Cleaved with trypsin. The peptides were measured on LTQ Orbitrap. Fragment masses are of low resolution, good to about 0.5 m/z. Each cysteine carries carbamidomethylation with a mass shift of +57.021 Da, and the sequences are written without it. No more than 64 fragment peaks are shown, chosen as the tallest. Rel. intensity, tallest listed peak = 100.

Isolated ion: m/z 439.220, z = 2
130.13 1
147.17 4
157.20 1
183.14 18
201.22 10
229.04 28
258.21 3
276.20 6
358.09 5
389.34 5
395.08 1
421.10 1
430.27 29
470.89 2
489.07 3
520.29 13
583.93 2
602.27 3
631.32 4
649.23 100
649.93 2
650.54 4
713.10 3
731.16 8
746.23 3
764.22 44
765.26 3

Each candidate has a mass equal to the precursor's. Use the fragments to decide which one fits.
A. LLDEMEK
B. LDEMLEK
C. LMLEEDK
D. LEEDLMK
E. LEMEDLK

The answer is LDEMLEK, option B. Matching the b and y ions to the spectrum gives 6 for A, 11 for B, 5 for C, 3 for D and 3 for E.

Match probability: 0.99
Ions assigned: 147.17 y1; 201.22 a2; 229.04 b2; 258.21 y2-H2O; 276.20 y2; 358.09 b3; 389.34 y3; 430.27 precursor-H2O^2+; 489.07 b4; 520.29 y4; 602.27 b5; 631.32 y5-H2O; 649.23 y5; 713.10 b6-H2O; 731.16 b6; 746.23 y6-H2O; 764.22 y6; 765.26 y6 13C